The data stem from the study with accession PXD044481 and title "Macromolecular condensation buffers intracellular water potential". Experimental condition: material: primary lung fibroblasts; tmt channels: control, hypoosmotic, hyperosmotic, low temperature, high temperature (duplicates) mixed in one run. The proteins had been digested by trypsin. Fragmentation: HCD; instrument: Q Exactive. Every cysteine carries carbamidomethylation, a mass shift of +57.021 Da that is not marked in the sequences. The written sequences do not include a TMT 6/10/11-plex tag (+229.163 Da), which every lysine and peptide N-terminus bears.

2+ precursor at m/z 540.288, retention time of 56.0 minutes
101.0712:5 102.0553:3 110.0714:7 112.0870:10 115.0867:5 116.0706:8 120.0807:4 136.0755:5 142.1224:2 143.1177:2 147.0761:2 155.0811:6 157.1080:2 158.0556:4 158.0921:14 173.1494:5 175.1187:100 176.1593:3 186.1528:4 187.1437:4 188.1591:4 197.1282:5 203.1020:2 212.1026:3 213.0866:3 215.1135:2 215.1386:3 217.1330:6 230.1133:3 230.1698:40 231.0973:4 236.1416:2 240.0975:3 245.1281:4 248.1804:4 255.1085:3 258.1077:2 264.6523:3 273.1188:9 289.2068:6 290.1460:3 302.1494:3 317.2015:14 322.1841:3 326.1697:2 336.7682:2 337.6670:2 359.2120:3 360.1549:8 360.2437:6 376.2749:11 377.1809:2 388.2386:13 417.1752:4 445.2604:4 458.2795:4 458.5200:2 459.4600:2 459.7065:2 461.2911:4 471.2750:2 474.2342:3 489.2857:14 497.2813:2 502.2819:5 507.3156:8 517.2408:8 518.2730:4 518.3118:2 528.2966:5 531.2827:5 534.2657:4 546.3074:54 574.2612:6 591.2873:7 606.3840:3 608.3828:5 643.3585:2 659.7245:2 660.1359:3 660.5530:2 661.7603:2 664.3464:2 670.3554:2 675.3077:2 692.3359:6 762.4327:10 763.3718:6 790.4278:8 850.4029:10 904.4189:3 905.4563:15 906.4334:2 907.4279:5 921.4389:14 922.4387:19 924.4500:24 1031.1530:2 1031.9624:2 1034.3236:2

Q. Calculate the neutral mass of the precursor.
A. Neutral mass = 2 × (m/z − 1.00728) = 1078.561 Da.

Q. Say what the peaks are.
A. {"y1 +R": 175.1187, "y2 +D": 290.1460, "y4 +PF": 534.2657, "y5 +G": 591.2873, "y6 +T": 692.3359, "y7 +A": 763.3718, "b1 +S": 317.2015, "b2 +A": 388.2386, "b3 +T": 489.2857, "b4 +G": 546.3074, "b5 +P": 643.3585, "b6 +F": 790.4278, "b7 +D": 905.4563, "y1-H2O": 157.1080, "y1-NH3": 158.0921, "y2-NH3": 273.1188, "y4-NH3": 517.2408, "y5-NH3": 574.2612, "y6-NH3": 675.3077, "y6-H2O++": 337.6670, "b3-H2O": 471.2750, "b4-H2O": 528.2966, "a1": 289.2068, "a2": 360.2437, "a3": 461.2911, "a4": 518.3118, "a6": 762.4327, "precursor-H2O++": 531.2827, "GP internal": 155.0811, "ATG-H2O internal": 212.1026, "PF-CO internal": 217.1330, "ATG internal": 230.1133, "PF internal": 245.1281, "GPF internal": 302.1494, "PFD internal": 360.1549, "GPFD internal": 417.1752, "imm(R-NH3)": 112.0870, "imm(F)": 120.0807, "cleaved tag": 230.1698}

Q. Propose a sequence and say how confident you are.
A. SATGPFDR
Confidence in the match: 99%
Other possibilities: none

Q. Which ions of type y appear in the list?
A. y1, y2, y4, y5, y6 and y7.

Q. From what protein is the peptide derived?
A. Tropomodulin-3 (Tmod3, Q9JHJ0), residues 59 to 66.

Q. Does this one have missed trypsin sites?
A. None were missed.